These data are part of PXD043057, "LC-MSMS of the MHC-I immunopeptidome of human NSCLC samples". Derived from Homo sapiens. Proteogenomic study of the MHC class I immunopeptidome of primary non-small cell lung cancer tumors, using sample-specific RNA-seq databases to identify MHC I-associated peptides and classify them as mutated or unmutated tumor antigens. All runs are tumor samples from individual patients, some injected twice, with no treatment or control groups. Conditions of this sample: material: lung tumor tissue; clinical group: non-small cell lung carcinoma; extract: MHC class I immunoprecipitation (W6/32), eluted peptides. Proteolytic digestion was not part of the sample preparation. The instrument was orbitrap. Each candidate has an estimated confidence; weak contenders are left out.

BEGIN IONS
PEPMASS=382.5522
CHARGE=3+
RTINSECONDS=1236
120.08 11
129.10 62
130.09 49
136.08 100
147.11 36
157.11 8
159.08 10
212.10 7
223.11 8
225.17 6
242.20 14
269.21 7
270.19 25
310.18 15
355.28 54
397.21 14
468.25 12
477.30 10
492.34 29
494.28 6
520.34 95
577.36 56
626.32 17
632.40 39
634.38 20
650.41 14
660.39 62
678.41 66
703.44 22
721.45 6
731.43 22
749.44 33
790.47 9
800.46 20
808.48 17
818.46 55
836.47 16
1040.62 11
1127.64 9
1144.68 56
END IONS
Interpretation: RIIHGTASYK (confident, 99%)
Mods: none | Formula: C51H84N16O14 | Theoretical neutral mass: 1144.6353 Da | Share of listed intensity explained: 78% | Cleavages seen: 7 of 9 | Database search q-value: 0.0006 | Organism: Homo sapiens | Order taken from the database: R1-I2, I3-H4
What each peak is:
mz,ion
147.11,y1
310.18,y2
397.21,y3
468.25,y4
626.32,y6
270.19,b2
520.34,b4
577.36,b5
678.41,b6
749.44,b7
836.47,b8
129.10,y1-H2O
130.09,y1-NH3
660.39,b6-H2O
731.43,b7-H2O
818.46,b8-H2O
242.20,a2
355.28,a3
492.34,a4
650.41,a6
721.45,a7
808.48,a8
159.08,int(GT)
136.08,imm(Y)